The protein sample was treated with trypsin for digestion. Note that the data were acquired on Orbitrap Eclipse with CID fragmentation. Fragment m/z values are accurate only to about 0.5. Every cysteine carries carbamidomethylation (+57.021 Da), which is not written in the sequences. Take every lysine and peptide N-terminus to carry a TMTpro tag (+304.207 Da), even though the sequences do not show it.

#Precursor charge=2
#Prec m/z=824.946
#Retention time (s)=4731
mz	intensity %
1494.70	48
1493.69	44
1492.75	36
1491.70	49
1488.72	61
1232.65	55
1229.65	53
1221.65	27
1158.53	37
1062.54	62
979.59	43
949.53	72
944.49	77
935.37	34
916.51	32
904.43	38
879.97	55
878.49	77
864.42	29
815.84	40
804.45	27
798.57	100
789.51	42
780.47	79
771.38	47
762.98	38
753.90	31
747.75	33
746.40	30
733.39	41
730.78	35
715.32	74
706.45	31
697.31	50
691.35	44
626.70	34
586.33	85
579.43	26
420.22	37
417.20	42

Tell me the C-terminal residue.
Residue: arginine (R).

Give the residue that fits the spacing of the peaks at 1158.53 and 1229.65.
The difference is 71.12, which corresponds to alanine (A), residue mass 71.04.

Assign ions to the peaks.
417.20: y4, 746.40: y7, 916.51: y9, 1158.53: y11, 1229.65: y12, 420.22: b1, 733.39: b4, 804.45: b5, 1232.65: b9, 586.33: b3-H2O, 715.32: b4-H2O, 815.84: p-H2O++

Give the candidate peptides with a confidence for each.
DALEAVLTDNAGR [very high]

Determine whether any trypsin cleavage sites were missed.
No.